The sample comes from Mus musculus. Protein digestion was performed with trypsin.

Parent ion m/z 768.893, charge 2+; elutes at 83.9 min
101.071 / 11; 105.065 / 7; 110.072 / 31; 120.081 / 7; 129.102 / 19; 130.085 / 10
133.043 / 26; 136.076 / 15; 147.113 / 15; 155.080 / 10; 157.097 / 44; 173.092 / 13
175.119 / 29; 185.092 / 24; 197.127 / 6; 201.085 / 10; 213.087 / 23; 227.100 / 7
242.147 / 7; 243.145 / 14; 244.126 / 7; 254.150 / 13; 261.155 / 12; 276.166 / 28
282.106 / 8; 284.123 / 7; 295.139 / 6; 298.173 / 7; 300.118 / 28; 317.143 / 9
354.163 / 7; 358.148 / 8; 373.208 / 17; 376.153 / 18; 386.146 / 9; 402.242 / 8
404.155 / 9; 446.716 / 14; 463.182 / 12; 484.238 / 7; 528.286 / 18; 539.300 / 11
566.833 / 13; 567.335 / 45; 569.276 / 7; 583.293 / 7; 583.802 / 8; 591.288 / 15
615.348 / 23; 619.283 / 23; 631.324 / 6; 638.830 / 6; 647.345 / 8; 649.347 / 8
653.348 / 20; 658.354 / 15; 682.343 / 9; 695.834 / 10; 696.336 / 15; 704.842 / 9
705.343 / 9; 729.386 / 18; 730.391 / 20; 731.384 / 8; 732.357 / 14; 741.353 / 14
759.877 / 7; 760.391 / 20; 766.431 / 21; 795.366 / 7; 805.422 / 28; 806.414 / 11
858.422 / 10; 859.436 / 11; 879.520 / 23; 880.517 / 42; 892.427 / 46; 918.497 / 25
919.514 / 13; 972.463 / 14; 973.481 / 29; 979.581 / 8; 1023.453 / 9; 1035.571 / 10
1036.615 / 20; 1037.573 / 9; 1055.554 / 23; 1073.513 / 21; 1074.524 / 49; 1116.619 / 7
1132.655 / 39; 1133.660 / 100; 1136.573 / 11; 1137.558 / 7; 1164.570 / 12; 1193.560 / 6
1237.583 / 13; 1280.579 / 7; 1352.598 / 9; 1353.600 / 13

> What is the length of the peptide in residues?
Length: 12 residues.

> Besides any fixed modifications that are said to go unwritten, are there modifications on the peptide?
Yes; cyclisation to pyroglutamate on the N-terminus.

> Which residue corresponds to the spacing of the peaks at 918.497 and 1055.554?
Measured gap 137.057 versus residue mass 137.059: a match to histidine (H).

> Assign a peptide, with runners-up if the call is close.
[-17.0265]-QEIQHLFREPEK
Estimated probability: 99%

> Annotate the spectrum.
101.07 [imm(Q)], 110.07 [imm(H)], 120.08 [imm(F)], 129.10 [y1-H2O], 130.09 [y1-NH3], 147.11 [y1], 213.09 [a2], 354.16 [b3], 373.21 [y3], 484.24 [y4-H2O], 528.29 [y8++], 583.80 [y9-NH3++], 591.29 [a5], 619.28 [b5], 631.32 [b10++], 658.35 [y5], 695.83 [b11++], 696.34 [b11++ iso1], 732.36 [b6], 759.88 [prec-H2O++], 760.39 [prec-NH3++], 805.42 [y6], 918.50 [y7], 1055.55 [y8], 1164.57 [b9]

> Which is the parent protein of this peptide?
Dolichyl-diphosphooligosaccharide--protein glycosyltransferase subunit 2 (Rpn2, Q9DBG6), residues 524 to 535.

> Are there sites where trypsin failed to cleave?
Cleavage was missed after R8, for a total of 1.

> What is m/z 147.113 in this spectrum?
The ion y1 gives the peak at m/z 147.113; it corresponds to the last residue (K), charge 1+.

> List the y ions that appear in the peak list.
y1, y3, y5, y6, y7 and y8.